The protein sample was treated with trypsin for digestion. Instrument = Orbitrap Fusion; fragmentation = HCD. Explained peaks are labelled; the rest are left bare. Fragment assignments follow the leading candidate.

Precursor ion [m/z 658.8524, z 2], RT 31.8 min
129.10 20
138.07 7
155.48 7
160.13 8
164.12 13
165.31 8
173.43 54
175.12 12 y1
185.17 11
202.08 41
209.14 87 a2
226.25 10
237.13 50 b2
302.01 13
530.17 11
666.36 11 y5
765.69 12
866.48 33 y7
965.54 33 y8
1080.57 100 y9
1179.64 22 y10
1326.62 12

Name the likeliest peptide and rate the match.
HVDVSLTYINR, probability 99%